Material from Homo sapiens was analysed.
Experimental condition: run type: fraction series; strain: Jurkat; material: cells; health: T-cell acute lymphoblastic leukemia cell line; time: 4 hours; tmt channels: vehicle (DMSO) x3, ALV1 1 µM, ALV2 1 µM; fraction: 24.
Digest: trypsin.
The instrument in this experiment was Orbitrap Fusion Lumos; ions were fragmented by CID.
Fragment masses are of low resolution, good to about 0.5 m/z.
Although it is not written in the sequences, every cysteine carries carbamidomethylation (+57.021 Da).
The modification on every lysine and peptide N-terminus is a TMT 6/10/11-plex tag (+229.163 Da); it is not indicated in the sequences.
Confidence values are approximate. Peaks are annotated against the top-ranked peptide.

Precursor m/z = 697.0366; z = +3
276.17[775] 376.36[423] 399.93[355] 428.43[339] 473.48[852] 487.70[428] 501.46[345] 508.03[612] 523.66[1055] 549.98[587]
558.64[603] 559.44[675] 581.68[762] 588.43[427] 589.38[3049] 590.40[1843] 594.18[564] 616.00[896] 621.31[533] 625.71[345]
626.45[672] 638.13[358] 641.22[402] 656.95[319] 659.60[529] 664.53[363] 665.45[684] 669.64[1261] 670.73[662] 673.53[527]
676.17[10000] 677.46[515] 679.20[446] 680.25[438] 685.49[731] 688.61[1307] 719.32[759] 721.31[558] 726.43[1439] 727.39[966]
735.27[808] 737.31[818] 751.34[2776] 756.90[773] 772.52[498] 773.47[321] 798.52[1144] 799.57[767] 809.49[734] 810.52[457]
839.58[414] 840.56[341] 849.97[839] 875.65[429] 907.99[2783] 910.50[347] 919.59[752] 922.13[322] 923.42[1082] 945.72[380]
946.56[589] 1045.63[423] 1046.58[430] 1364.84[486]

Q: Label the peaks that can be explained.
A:
276.17 y2 +TR
589.38 y5 +PSE
726.43 y6 +H
839.58 y7 +L
910.50 y8 +A
588.43 b4
685.49 b5 +P
798.52 b6 +I
945.72 b7 +F
473.48 b7++
673.53 b11-H2O++
751.34 y13++ or b12++

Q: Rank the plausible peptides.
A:
1) VTTGPIFSM(ox)ALHPSETR - firm

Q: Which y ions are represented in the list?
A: y2, y5, y6, y7 and y8.

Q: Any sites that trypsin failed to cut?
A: None were missed.

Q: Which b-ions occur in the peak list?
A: b4, b5, b6 and b7.